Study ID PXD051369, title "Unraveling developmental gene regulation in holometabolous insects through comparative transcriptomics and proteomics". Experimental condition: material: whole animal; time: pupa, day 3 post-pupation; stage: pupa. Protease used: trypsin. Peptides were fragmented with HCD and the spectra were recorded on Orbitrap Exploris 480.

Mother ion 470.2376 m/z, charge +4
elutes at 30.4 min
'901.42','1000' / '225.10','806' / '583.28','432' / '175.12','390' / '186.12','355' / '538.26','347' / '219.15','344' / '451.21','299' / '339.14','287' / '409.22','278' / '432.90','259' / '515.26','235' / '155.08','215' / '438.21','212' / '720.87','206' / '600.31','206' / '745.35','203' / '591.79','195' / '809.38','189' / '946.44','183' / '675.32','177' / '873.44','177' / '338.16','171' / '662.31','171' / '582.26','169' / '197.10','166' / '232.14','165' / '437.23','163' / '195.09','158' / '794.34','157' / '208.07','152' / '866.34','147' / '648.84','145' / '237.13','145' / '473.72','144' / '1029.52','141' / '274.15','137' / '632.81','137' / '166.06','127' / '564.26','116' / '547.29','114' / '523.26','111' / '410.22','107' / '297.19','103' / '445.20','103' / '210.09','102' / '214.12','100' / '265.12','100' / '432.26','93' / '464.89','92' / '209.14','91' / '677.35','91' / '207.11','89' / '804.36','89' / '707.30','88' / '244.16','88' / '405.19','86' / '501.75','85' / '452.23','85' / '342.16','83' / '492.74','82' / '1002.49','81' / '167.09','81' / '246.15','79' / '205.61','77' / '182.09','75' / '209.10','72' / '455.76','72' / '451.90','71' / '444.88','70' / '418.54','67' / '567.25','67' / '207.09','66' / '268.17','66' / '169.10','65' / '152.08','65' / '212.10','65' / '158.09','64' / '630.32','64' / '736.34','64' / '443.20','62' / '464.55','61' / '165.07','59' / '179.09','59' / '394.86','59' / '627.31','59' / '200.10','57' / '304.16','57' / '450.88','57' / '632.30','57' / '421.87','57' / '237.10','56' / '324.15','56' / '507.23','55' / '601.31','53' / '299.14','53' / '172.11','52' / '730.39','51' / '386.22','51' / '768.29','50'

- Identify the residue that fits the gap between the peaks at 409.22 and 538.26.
  The residue matching the gap of 129.04 is glutamate (E), residue mass 129.04.

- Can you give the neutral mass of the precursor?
  1876.921 Da, i.e. (m/z − 1.00728) × 4.

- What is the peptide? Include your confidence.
  1. SHNVSGPGIKPEHEYAR, probability 99%

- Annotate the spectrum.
  901.42: y7
225.10: b2
175.12: y1
186.12: internal NV-28
538.26: y4
451.21: y7^2
339.14: b3
409.22: y3
432.90: y11^3
515.26: y8^2
155.08: internal GP
438.21: b4
720.87: y13^2
600.31: y10^2
675.32: y5
338.16: y5^2
582.26: b6
197.10: a2
648.84: y11^2
1029.52: y8
564.26: b6-18
214.12: internal NV
677.35: y12^2
804.36: y6
246.15: y2
451.90: y12^3
207.09: b2-18
268.17: internal PGI
212.10: internal GPG
158.09: y1-17
736.34: b8
507.23: b5-18
299.14: internal SGPG

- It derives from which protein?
  Titin (A0A8R2R2V0), residues 595 to 611 (not unique: other genes encoding it, 1).